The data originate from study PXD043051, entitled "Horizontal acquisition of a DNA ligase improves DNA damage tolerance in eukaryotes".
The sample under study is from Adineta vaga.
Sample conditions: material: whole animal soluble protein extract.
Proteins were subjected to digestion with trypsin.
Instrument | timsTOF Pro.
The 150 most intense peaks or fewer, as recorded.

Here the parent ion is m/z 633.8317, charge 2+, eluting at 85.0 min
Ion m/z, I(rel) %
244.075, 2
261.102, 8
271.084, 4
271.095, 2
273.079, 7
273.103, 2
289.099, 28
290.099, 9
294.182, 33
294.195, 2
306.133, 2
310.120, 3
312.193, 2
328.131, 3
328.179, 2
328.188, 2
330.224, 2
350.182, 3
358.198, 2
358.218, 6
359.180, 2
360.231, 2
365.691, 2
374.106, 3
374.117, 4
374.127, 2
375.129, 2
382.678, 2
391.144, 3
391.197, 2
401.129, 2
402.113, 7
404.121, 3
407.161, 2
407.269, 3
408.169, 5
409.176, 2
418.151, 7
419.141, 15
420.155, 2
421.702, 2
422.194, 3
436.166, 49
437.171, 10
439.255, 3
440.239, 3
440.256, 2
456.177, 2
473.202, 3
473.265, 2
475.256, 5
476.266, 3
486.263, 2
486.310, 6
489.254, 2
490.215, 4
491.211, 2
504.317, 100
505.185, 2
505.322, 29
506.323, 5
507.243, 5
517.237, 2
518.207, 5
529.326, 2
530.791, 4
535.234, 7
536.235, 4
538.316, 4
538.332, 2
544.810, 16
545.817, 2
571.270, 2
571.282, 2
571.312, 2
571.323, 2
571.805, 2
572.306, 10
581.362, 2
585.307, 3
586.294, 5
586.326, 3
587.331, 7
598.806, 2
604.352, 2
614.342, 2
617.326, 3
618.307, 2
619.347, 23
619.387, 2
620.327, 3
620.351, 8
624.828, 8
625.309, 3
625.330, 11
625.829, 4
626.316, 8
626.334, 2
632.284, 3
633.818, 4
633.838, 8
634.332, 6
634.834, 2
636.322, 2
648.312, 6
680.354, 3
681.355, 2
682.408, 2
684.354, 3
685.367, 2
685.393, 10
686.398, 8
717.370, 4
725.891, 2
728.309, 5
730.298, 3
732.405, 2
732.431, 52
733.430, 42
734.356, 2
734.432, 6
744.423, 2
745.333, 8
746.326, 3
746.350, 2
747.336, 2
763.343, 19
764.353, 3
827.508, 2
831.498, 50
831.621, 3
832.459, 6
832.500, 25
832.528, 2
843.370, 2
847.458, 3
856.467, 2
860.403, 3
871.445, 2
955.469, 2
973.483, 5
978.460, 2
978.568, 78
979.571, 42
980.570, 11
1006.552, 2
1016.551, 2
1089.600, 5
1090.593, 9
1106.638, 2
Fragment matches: 294.18 -> y2 +FK, 407.27 -> y3 +I, 504.32 -> y4 +P, 619.35 -> y5 +D, 732.43 -> y6 +L, 831.50 -> y7 +V, 978.57 -> y8 +F, 289.10 -> b2 +C(cam)Q, 436.17 -> b3 +F, 535.23 -> b4 +V, 648.31 -> b5 +L, 763.34 -> b6 +D, 860.40 -> b7 +P, 973.48 -> b8 +I, 486.31 -> y4-H2O, 1089.60 -> y9-NH3, 544.81 -> y9-H2O(2+), 271.08 -> b2-H2O, 418.15 -> b3-H2O, 419.14 -> b3-NH3, 518.21 -> b4-NH3, 745.33 -> b6-H2O, 746.33 -> b6-NH3, 843.37 -> b7-NH3, 955.47 -> b8-H2O, 261.10 -> a2, 408.17 -> a3, 507.24 -> a4, 620.33 -> a5, 624.83 -> parent-H2O(2+), 328.19 -> internal VLD, 360.23 -> internal FVL, 439.26 -> internal LDPI, 475.26 -> internal FVLD, 290.10 -> b2 isotope, 409.18 -> a3 isotope, 437.17 -> b3 isotope, 440.26 -> internal LDPI isotope, 505.32 -> y4 isotope, 506.32 -> y4 2nd isotope, 536.24 -> b4 isotope, 620.35 -> y5 isotope, 625.33 -> parent-H2O(2+) isotope, 625.83 -> parent-H2O(2+) 2nd isotope, 626.33 -> parent-H2O(2+) 3rd isotope, 733.43 -> y6 isotope, 734.43 -> y6 2nd isotope, 747.34 -> b6-NH3 isotope, 764.35 -> b6 isotope, 832.50 -> y7 isotope, 979.57 -> y8 isotope, 980.57 -> y8 2nd isotope
Peptide call: C(cam)QFVLDPIFK
Certainty: 99%
Modifications: carbamidomethylation on C1
Calculated monoisotopic mass: 1265.6478 Da
Bonds covered: 7 of 9